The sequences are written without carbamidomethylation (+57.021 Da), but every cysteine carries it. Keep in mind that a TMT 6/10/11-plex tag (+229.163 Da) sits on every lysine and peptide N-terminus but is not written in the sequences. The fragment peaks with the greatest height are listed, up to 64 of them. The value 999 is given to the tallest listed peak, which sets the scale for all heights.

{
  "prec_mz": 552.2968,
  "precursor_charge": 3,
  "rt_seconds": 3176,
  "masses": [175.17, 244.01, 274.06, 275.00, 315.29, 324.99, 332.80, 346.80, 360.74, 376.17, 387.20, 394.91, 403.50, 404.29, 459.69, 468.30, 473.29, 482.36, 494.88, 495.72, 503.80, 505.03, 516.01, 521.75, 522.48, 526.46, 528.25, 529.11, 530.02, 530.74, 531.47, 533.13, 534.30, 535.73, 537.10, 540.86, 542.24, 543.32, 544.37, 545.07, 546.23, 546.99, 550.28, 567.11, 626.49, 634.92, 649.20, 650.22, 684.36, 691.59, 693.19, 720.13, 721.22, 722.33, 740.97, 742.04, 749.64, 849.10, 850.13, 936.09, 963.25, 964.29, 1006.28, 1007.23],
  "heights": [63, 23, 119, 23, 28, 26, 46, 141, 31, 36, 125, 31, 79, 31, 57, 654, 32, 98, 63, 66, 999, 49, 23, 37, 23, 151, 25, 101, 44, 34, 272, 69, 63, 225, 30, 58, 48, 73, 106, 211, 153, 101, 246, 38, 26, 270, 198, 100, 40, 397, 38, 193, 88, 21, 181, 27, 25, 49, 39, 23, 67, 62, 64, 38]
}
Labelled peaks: 175.17 [y1], 274.06 [y2], 346.80 [b4^2], 360.74 [y6^2], 387.20 [y3], 468.30 [b6^2], 482.36 [y8^2], 503.80 [b7^2], 529.11 [b3], 530.02 [b3 13C], 533.13 [y4-NH3], 544.37 [b8-H2O^2], 550.28 [y4], 634.92 [b9^2], 649.20 [y5], 650.22 [y5 13C], 691.59 [b10^2], 720.13 [y6], 721.22 [y6 13C], 740.97 [b11^2], 963.25 [y8], 1006.28 [b7], 1007.23 [b7 13C]
Suggested sequence: ANNYNEAVYLVR
Reliability: very high, 99%
Mods: only the fixed ones | Formula: C71[13C]4H116N19[15N]O22 | Theoretical neutral mass: 1653.8678 Da | Precursor error: +0.5 ppm | Cleavages seen: 8 of 11 | Taxon: Mus musculus

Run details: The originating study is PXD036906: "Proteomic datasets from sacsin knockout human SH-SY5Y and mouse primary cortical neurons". The sample is from Mus musculus. The peptides come from proteins digested with trypsin. Ions fragmented via CID. Low-resolution MS/MS; allow 0.5 m/z on fragment masses.